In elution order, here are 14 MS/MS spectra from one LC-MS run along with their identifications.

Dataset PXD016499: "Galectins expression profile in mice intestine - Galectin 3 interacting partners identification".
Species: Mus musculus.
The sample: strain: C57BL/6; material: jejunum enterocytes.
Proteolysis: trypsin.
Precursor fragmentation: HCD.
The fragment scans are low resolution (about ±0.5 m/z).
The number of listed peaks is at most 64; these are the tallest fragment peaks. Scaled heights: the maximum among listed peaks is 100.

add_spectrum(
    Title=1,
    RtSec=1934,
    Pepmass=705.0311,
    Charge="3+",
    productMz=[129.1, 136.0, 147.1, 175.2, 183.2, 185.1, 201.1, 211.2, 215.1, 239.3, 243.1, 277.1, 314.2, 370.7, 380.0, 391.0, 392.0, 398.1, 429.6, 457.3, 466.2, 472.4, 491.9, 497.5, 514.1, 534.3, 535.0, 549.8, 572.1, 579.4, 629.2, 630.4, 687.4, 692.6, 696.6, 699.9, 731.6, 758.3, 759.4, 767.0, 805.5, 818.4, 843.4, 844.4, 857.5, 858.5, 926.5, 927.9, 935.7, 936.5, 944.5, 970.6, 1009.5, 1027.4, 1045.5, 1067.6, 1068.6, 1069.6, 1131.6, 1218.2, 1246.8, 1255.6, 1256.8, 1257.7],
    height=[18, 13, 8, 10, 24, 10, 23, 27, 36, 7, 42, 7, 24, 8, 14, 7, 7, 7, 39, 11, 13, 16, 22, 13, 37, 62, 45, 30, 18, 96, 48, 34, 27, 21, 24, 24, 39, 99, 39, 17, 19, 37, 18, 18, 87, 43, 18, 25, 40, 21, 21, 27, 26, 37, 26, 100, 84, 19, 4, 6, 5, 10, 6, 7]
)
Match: LEAYHTQTTPLVEYYRK isolated at M+1 (0.99)
Chemical formula: C97H146N24O29
Theoretical neutral mass: 2111.0688 Da
Protein match: Adenylate kinase 2, mitochondrial (Ak2, Q9WTP6)
Stretches of unproven order: L1-E2, H5-Q7, Y15-R16
Ions assigned: 129.1: y1-18 | 136.0: Imm-Y | 147.1: y1 | 215.1: a2 | 239.3: b4^2+ | 243.1: b2 | 314.2: b3 | 370.7: y5-18^2+ | 380.0: y5^2+ | 466.2: y3 | 534.3: y8^2+ | 572.1: b10^2+ | 629.2: y4 | 758.3: y5 | 759.4: y5 M+1 | 818.4: y13^2+ | 843.4: b7 | 857.5: y6 | 858.5: y6 M+1 | 926.5: y15-18^2+ or b8-18 | 935.7: y15^2+ | 944.5: b8 | 970.6: y7 | 1045.5: b9 | 1067.6: y8 | 1068.6: y8 M+1 | 1255.6: b11

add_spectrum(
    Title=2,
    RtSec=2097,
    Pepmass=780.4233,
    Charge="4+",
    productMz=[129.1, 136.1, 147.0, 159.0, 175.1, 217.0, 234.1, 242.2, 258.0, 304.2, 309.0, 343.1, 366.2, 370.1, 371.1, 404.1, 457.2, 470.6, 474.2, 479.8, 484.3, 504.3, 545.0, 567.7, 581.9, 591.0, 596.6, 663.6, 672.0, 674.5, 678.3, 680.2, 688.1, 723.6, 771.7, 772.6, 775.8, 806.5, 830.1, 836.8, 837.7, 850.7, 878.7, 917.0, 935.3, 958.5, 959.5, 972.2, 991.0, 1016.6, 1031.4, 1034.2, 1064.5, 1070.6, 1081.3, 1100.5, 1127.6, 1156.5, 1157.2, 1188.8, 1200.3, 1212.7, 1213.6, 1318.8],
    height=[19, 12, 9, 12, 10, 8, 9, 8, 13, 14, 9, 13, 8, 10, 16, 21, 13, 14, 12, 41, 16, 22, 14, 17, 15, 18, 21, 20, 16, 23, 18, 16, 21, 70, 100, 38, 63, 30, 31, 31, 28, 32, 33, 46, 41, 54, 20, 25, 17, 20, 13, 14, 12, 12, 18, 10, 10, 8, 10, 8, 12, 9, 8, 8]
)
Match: AADIIKGHPALEDKNVPVYKPQTLDTQR isolated at M+1 (0.98)
Chemical formula: C138H225N39O43
Theoretical neutral mass: 3116.6618 Da
Protein match: Choline dehydrogenase, mitochondrial (Chdh, Q8BJ64)
Stretches of unproven order: A1-D3, K6-H8, P9-D13, N15-V16, P17-V18, Y19-K20, P21-D25, T26-Q27
Ions assigned: 136.1: Imm-Y | 175.1: y1 | 258.0: b3 | 371.1: b4 | 404.1: y3 | 479.8: y8^2+ | 484.3: b5 | 596.6: y15^3+ | 723.6: y12^2+ | 771.7: y20^3+ | 775.8: p-18^4+ | 806.5: b8 | 830.1: y14^2+ | 836.8: b16^2+ | 878.7: y23^3+ | 917.0: y24^3+ | 935.3: b18^2+ | 958.5: y8 | 959.5: y8 M+1 | 1070.6: b11-17 | 1156.5: y20^2+

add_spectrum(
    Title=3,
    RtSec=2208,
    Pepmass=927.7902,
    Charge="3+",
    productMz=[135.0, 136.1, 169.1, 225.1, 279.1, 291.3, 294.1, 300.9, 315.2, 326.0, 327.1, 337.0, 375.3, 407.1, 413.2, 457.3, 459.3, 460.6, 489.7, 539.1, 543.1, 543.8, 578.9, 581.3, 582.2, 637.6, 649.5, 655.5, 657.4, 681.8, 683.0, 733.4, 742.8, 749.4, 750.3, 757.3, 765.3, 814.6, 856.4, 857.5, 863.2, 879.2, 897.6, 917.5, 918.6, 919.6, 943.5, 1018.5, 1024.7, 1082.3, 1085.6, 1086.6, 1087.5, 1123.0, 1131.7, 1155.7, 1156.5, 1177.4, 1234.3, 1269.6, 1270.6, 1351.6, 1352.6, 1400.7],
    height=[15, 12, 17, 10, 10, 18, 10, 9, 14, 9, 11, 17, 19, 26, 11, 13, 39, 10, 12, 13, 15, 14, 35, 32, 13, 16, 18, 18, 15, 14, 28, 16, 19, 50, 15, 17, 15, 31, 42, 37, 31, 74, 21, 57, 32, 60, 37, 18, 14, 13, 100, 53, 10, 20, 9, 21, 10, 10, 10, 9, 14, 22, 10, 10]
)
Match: DEVRDAAVSPDLGAGGDAPAPAPAPAHTR (0.90)
Chemical formula: C117H185N37O42
Theoretical neutral mass: 2780.3478 Da
Protein match: Diacylglycerol O-acyltransferase 1 (Dgat1, Q9Z2A7)
Stretches of unproven order: D1-E2, V3-V8, P10-D11, L12-A18, P21-A22, P23-A24, P25-A26, H27-R29
Ions assigned: 291.3: y5^2+ | 326.0: b3-18 | 375.3: y7^2+ | 413.2: y3 | 459.3: y9^2+ | 543.1: y18^3+ or y11^2+ | 581.3: y5 | 582.2: y5 M+1 | 749.4: y7 | 750.3: y7 M+1 | 757.3: b7 or y17^2+ | 856.4: b8 | 897.6: b19^2+ | 917.5: y9 | 918.6: y9 M+1 | 943.5: b9 | 1085.6: y11 | 1086.6: y11 M+1 | 1155.7: b11 | 1156.5: b11 M+1 | 1269.6: y27^2+

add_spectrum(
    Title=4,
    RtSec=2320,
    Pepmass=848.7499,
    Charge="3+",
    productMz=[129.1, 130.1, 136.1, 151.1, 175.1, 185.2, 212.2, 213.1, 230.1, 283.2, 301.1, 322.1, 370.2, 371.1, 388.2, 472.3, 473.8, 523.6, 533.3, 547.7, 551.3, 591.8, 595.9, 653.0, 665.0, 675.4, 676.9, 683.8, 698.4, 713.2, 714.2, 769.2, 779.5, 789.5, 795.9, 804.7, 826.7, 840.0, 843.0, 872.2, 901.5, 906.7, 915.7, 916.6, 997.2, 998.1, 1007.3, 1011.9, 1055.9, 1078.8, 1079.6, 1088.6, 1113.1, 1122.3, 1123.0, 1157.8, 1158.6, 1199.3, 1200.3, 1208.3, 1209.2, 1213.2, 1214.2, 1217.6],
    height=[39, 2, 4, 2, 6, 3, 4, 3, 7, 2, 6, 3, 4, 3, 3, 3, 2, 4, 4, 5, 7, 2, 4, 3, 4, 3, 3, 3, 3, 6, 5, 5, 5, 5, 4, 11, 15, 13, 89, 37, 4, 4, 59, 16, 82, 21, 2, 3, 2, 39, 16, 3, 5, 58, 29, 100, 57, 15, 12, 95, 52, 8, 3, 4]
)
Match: KTASYYSPSGQREFTAGYVQFR isolated at M+1 (0.99)
Chemical formula: C115H167N31O35
Theoretical neutral mass: 2542.2241 Da
Protein match: Intelectin-1a (Itln1, O88310)
Stretches of unproven order: P8-R12, F14-Q20
Ions assigned: 136.1: Imm-Y | 151.1: b3^2+ | 175.1: y1 | 212.2: b2-18 | 230.1: b2 | 283.2: b3-18 | 301.1: b3 | 322.1: y2 | 370.2: b4-18 | 388.2: b4 | 533.3: b5-18 | 551.3: b5 | 872.2: y15^2+ | 915.7: y16^2+ | 997.2: y17^2+ | 1078.8: y18^2+ | 1088.6: y9 | 1122.3: y19^2+ | 1157.8: y20^2+ | 1199.3: y21-18^2+ | 1208.3: y21^2+ | 1217.6: y10

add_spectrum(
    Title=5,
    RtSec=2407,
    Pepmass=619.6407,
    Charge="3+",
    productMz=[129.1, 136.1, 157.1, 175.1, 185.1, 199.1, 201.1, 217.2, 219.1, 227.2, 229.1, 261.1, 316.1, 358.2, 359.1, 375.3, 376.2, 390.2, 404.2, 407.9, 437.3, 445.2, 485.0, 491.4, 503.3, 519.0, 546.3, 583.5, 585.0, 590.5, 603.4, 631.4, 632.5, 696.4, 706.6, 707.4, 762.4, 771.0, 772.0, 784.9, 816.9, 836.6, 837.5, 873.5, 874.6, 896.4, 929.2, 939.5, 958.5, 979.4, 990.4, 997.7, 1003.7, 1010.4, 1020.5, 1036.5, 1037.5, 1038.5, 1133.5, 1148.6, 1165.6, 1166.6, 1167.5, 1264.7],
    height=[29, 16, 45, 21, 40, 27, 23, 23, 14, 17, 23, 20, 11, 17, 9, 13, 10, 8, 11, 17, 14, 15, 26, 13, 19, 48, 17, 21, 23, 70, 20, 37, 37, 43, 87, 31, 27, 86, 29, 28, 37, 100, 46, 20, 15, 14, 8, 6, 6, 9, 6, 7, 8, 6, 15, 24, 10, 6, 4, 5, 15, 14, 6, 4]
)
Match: SPMEFVEYNKQQLSR isolated at M+1 (0.99)
Chemical formula: C81H126N22O26S
Theoretical neutral mass: 1854.8934 Da
Protein match: 1-phosphatidylinositol 4,5-bisphosphate phosphodiesterase beta-3 (Plcb3, P51432)
Stretches of unproven order: N9-K10, L13-S14
Ions assigned: 136.1: Imm-Y | 157.1: a2 or y1-18 | 175.1: y1 | 185.1: b2 | 316.1: b3 | 358.2: y3-17 | 375.3: y3 | 437.3: y7^2+ | 445.2: b4 | 503.3: y4 | 519.0: y8^2+ | 583.5: y9^2+ | 590.5: y14^3+ | 631.4: y5 | 632.5: y10^2+ | 706.6: y11^2+ | 771.0: y12^2+ | 836.6: y13^2+ | 873.5: y7 | 1036.5: y8 | 1037.5: y8 M+1 | 1148.6: y9-17 | 1165.6: y9 | 1166.6: y9 M+1 | 1264.7: y10

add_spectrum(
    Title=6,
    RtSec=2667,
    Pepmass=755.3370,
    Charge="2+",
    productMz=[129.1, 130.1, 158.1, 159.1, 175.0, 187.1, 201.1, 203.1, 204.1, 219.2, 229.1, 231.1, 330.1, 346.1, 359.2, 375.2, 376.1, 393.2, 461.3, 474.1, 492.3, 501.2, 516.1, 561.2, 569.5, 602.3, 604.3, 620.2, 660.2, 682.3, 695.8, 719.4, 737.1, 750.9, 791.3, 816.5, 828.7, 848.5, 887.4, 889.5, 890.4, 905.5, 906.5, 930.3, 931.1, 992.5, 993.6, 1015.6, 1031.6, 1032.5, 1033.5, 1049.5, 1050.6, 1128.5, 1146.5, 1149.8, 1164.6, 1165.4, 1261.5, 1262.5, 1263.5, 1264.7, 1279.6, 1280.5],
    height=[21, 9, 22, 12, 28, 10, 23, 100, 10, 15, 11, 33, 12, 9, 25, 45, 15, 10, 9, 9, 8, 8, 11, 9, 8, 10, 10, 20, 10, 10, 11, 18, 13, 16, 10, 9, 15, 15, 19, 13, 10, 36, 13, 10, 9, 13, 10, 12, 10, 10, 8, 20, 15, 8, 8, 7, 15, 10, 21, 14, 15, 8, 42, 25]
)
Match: MVDDGSGEVQVW(diox)R (0.90)
Chemical formula: C62H96N18O24S
Theoretical neutral mass: 1508.6566 Da
Protein match: Villin-1 (Vil1, Q62468)
Stretches of unproven order: M1-V2
Ions assigned: 158.1: y1-17 | 175.0: y1 | 203.1: a2 | 231.1: b2 | 346.1: b3 | 375.2: y2-18 | 393.2: y2 | 461.3: b4 | 492.3: y3 | 602.3: y4-18 | 620.2: y4 | 719.4: y5 | 791.3: b8 | 848.5: y6 | 887.4: y7-18 | 905.5: y7 | 906.5: y7 M+1 | 992.5: y8 | 993.6: y8 M+1 | 1032.5: y9-17 | 1033.5: y9-17 M+1 | 1049.5: y9 | 1050.6: y9 M+1 | 1146.5: y10-18 | 1164.6: y10 | 1165.4: y10 M+1 | 1279.6: y11 | 1280.5: y11 M+1

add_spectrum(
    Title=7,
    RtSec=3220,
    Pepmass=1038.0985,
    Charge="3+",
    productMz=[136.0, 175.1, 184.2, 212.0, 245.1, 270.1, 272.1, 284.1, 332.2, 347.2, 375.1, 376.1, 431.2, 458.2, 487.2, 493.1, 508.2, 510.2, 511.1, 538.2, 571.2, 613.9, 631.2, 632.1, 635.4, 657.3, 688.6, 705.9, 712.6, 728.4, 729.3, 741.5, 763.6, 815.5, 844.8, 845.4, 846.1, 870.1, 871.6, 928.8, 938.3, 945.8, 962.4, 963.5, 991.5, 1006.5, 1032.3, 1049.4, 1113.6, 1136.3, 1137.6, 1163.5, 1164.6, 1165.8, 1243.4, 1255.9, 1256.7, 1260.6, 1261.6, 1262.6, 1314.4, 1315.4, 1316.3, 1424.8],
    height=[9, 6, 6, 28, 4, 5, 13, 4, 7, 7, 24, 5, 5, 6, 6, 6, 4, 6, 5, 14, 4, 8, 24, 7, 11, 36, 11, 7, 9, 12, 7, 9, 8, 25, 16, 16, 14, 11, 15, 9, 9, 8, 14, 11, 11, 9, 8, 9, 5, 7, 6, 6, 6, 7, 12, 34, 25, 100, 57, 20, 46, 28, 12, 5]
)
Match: DGPMCMHDNQGGAPNYYPNSFSAPEQQR isolated at M+1 (0.85)
Protein match: Catalase (Cat, P24270)
Ions assigned: 136.0: Imm-Y | 175.1: y1 | 270.1: b3 | 431.2: y3 | 631.2: y11^2+ | 635.4: b6 | 657.3: y5 | 712.6: y12^2+ | 728.4: y6 | 729.3: y6 M+1 | 763.6: b15^2+ | 815.5: y7 | 844.8: b16^2+ | 870.1: y23^3+ | 962.4: y8 | 1049.4: y9 | 1163.5: y10 | 1243.4: b12 | 1260.6: y11 | 1261.6: y11 M+1 | 1314.4: b13 | 1315.4: b13 M+1

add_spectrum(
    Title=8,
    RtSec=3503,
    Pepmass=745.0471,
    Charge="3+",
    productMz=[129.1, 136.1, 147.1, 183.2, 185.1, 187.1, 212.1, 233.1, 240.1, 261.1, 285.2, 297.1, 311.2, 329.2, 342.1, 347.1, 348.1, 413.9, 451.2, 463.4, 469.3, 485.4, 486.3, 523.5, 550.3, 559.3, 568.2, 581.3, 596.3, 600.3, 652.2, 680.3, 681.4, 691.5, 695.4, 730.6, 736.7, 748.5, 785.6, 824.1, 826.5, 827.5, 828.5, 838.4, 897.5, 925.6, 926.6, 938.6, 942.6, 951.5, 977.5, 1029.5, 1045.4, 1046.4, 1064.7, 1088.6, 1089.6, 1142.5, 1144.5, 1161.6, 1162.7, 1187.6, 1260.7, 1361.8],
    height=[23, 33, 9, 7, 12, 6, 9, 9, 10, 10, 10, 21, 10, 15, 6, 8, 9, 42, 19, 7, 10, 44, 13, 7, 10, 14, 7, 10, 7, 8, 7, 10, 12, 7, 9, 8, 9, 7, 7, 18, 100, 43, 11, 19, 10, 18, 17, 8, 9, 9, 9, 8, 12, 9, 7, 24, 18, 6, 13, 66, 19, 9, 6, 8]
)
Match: EQGATVLCGGEVYVPEDPKLK isolated at M+1 (0.90)
Protein match: 4-trimethylaminobutyraldehyde dehydrogenase (Aldh9a1, Q9JLJ2)
Ions assigned: 129.1: y1-18 | 136.1: Imm-Y | 147.1: y1 | 240.1: b2-18 | 297.1: b3-18 | 413.9: y7^2+ | 463.4: y8^2+ | 469.3: b5-18 | 485.4: y4 | 486.3: y4 M+1 | 523.5: b11^2+ | 568.2: b6-18 | 600.3: y5 | 681.4: b7-18 | 824.1: y15^2+ | 826.5: y7 | 827.5: y7 M+1 | 925.6: y8 | 1045.4: b11 | 1046.4: b11 M+1 | 1088.6: y9 | 1089.6: y9 M+1 | 1144.5: b12 | 1187.6: y10

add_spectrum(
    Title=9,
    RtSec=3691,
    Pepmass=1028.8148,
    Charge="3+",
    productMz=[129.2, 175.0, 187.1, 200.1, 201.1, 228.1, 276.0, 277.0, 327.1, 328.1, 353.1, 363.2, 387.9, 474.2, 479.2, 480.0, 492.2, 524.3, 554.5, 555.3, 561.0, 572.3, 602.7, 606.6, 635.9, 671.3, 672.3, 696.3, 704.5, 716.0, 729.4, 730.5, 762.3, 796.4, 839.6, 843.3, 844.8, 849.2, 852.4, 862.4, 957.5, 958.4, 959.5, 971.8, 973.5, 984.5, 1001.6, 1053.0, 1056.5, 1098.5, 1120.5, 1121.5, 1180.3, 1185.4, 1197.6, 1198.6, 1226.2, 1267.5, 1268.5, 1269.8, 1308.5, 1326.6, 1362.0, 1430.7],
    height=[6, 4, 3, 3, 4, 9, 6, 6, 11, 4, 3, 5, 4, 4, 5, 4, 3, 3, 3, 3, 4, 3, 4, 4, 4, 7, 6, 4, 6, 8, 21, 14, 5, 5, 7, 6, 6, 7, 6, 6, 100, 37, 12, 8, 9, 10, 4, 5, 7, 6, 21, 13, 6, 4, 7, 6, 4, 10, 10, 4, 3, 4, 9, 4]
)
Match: VQVSQEGQQNVQM(ox)ESQFYPMPNEITR isolated at M+1 (0.90)
Chemical formula: C130H203N37O46S2
Theoretical neutral mass: 3082.4124 Da
Protein match: Hexokinase HKDC1 (Hkdc1, Q91W97)
Stretches of unproven order: V1-Q2, S4-E6, G7-Q9, Q12-S15, P19-M20, P21-T25
Ions assigned: 175.0: y1 | 200.1: a2 | 228.1: b2 | 327.1: b3 | 479.2: y8^2+ | 524.3: b5-18 | 671.3: b6 | 729.4: y6 | 843.3: y7-17 | 844.8: b15^2+ | 957.5: y8 | 958.4: y8 M+1 | 973.5: b17-18^2+ | 984.5: b9 | 1098.5: b10 | 1120.5: y9 | 1121.5: y9 M+1 | 1197.6: b11 | 1198.6: b11 M+1 | 1267.5: y10 | 1268.5: y10 M+1 | 1326.6: y22-18^2+

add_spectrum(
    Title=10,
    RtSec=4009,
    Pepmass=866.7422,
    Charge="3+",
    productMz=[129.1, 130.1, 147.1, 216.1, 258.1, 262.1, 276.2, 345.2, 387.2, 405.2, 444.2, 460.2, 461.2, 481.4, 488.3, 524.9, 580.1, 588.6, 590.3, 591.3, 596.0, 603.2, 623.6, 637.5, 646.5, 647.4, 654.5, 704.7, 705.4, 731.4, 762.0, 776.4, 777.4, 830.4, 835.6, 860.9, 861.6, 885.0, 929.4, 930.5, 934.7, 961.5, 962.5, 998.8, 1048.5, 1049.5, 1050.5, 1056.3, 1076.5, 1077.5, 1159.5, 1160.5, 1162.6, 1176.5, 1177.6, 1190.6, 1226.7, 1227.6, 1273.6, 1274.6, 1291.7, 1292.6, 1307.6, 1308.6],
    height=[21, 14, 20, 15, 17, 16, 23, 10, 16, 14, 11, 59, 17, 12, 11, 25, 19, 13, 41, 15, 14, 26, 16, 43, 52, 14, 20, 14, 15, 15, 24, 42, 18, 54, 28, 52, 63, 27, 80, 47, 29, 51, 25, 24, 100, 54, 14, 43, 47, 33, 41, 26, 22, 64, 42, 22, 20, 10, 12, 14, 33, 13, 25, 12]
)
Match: FD(-h2o)GWDKVVFNTMQSGQWGKEEK (0.85)
Chemical formula: C118H168N30O35S
Theoretical neutral mass: 2597.2009 Da
Protein match: Galectin-4 (Lgals4, Q8K419)
Stretches of unproven order: F1-W4, G15-Q16, G18-K19
Ions assigned: 129.1: y1-18 | 147.1: y1 | 258.1: y2-18 | 276.2: y2 | 387.2: y3-18 | 405.2: y3 | 460.2: a4 | 481.4: y8^2+ | 488.3: b4 | 524.9: y9^2+ | 590.3: y5 | 591.3: y5 M+1 | 596.0: b10^2+ | 603.2: b5 | 623.6: y16^3+ | 637.5: b11-18^2+ | 646.5: b11^2+ | 654.5: y11^2+ | 704.7: y18^3+ or y12^2+ | 731.4: b6 | 762.0: y13^2+ | 776.4: y6 | 777.4: y6 M+1 | 830.4: b7 | 835.6: y14^2+ | 860.9: p-18^3+ | 885.0: y15^2+ | 929.4: b8 | 930.5: b8 M+1 | 934.7: y16^2+ | 961.5: y8 | 962.5: y8 M+1 | 998.8: y17^2+ | 1048.5: y9 | 1049.5: y9 M+1 | 1056.3: y18^2+ | 1076.5: b9 | 1077.5: b9 M+1 | 1159.5: y10-17 | 1160.5: y10-17 M+1 | 1176.5: y10 | 1190.6: b10 | 1226.7: b21^2+ | 1273.6: b11-18 | 1274.6: b11-17 | 1291.7: b11 | 1292.6: b11 M+1 | 1307.6: y11 | 1308.6: y11 M+1

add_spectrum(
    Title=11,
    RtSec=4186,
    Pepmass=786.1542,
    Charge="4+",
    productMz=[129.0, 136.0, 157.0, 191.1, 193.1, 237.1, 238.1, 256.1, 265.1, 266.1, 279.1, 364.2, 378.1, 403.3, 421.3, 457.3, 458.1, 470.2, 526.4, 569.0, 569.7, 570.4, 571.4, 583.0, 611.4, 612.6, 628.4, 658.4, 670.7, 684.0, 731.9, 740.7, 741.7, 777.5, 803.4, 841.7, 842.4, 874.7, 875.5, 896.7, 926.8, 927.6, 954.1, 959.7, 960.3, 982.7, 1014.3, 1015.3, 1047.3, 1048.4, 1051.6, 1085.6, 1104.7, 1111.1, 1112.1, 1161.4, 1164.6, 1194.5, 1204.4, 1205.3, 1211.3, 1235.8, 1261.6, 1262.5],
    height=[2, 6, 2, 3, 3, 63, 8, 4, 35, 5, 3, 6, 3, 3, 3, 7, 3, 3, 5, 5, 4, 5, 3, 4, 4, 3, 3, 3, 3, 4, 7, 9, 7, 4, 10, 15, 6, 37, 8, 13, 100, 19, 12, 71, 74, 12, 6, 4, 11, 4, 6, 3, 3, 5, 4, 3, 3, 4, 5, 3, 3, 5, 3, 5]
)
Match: TYVGVVDGEKEGDSPQLMAIMNHVLGPRK isolated at M+1 (0.99)
Chemical formula: C136H222N38O43S2
Theoretical neutral mass: 3139.5794 Da
Protein match: Villin-1 (Vil1, Q62468)
Stretches of unproven order: T1-Y2, G8-K10, S14-M18, M21-V24, G26-K29
Ions assigned: 136.0: Imm-Y | 237.1: a2 | 265.1: b2 | 364.2: b3 | 421.3: b4 | 457.3: y4 | 570.4: y5 | 740.7: y13^2+ or y20^3+ | 803.4: y22^3+ | 841.7: y23^3+ | 874.7: y24^3+ | 896.7: y16^2+ | 926.8: y26^3+ | 954.1: y17^2+ | 959.7: y27^3+ | 982.7: y18^2+ | 1047.3: y19^2+ | 1051.6: y9 | 1164.6: y10 | 1235.8: y11 | 1261.6: y23^2+

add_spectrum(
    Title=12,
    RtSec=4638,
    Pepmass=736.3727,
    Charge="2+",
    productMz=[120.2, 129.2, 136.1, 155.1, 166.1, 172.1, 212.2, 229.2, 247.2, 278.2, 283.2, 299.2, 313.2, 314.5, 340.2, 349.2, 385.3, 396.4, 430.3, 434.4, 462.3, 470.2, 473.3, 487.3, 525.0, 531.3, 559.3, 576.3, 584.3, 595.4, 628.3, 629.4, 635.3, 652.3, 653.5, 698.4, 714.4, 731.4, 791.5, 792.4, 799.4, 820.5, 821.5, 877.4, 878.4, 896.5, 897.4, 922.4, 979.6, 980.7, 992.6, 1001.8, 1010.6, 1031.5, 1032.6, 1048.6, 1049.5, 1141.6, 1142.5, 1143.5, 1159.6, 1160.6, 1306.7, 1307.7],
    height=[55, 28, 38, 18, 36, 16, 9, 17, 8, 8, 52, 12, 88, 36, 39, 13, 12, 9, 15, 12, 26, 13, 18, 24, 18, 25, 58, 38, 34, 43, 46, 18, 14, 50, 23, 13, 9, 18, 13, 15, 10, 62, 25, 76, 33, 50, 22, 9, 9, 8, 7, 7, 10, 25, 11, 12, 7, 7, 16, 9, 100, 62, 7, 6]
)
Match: KVAYNPFGPGQFF (0.99)
Chemical formula: C73H98N16O17
Theoretical neutral mass: 1470.7296 Da
Protein match: Galectin-4 (Lgals4, Q8K419)
Stretches of unproven order: K1-A3, P9-G10
Ions assigned: 120.2: Imm-F | 136.1: Imm-Y | 166.1: y1 | 299.2: b3 | 313.2: y2 | 434.4: a4 | 462.3: b4 | 559.3: b5-17 | 576.3: b5 | 595.4: y5 | 635.3: y6-17 | 652.3: y6 | 792.4: a7 | 799.4: y7 | 820.5: b7 | 821.5: b7 M+1 | 877.4: b8 | 878.4: b8 M+1 | 896.5: y8 | 897.4: y8 M+1 | 1010.6: y9 | 1031.5: b10 | 1032.6: b10 M+1 | 1141.6: b11-18 | 1142.5: b11-17 | 1143.5: b11-17 M+1 | 1159.6: b11 | 1160.6: b11 M+1 | 1306.7: b12 | 1307.7: b12 M+1

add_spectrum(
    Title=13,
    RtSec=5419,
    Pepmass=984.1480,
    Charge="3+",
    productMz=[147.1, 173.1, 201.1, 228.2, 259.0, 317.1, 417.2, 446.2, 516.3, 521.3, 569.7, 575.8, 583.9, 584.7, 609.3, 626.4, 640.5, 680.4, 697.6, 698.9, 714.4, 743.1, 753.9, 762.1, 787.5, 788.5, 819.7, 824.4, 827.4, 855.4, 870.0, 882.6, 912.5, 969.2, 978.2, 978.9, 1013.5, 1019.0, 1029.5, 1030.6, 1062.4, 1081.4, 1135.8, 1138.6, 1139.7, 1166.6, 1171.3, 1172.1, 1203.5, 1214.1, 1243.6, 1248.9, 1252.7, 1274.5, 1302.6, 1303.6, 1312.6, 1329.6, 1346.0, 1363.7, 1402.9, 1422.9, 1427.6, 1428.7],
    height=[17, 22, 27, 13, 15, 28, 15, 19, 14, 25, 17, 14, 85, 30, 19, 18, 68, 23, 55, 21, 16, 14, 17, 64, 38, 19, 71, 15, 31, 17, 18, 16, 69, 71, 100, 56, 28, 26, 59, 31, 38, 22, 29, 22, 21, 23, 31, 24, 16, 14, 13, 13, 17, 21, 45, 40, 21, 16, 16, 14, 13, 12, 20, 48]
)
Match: SRLSVEDLEHLNEDGELWFAYEGLK isolated at M+1 (0.99)
Chemical formula: C132H197N33O44
Theoretical neutral mass: 2948.4192 Da
Protein match: Unconventional myosin-Va (Myo5c, E9Q1F5)
Stretches of unproven order: S1-D7, L8-E9, G15-E16
Ions assigned: 147.1: y1 | 317.1: y3 | 446.2: y4 | 583.9: b10^2+ | 609.3: y5 | 640.5: b11^2+ | 680.4: y6 | 697.6: b12^2+ | 714.4: y12^2+ | 762.1: b13^2+ | 787.5: b7 | 788.5: b7 M+1 | 819.7: b14^2+ | 827.4: y7 | 912.5: b16^2+ | 969.2: b17^2+ | 1013.5: y8 | 1029.5: b9 | 1030.6: b9 M+1 | 1062.4: b18^2+ | 1135.8: b19^2+ | 1138.6: a10 | 1166.6: b10 | 1171.3: b20^2+ | 1243.6: b21-18^2+ | 1252.7: b21^2+ | 1312.6: y11 | 1346.0: b23^2+ | 1422.9: y24-18^2+ | 1427.6: y12

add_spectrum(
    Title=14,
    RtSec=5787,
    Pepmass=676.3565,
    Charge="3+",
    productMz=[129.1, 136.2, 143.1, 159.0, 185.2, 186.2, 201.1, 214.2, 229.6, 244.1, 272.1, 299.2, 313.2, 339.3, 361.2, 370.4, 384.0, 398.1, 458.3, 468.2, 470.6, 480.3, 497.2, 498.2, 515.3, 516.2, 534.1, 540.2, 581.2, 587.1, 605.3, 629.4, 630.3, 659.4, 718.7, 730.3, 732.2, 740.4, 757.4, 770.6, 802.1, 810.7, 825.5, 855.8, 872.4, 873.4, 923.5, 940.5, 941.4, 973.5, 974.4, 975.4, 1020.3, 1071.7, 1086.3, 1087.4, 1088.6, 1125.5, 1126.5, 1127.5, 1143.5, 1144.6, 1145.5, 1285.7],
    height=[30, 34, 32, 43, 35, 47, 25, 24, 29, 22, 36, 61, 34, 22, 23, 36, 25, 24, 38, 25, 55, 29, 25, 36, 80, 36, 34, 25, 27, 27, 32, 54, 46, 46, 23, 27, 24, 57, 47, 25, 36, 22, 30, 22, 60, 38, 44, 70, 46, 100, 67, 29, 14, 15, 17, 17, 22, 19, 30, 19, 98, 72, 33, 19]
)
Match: LANVVSWIGLTDQNGPWR isolated at M+1 (0.99)
Chemical formula: C92H140N26O26
Theoretical neutral mass: 2025.0432 Da
Protein match: C-type lectin domain family 10 member A (Clec10a, P49300)
Stretches of unproven order: L1-A2, V4-I8, W17-R18
Ions assigned: 159.0: Imm-W | 185.2: b2 | 229.6: y3^2+ | 299.2: b3 | 361.2: y2 | 458.3: y3 | 480.3: b5-17 | 497.2: b5 or y4-18 | 515.3: y4 | 516.2: y4 M+1 | 629.4: y5 | 757.4: y6 | 872.4: y7 | 873.4: y7 M+1 | 940.5: b9 | 941.4: b9 M+1 | 973.5: y8 | 974.4: y8 M+1 | 1125.5: y10-18 | 1143.5: y10 | 1144.6: y10 M+1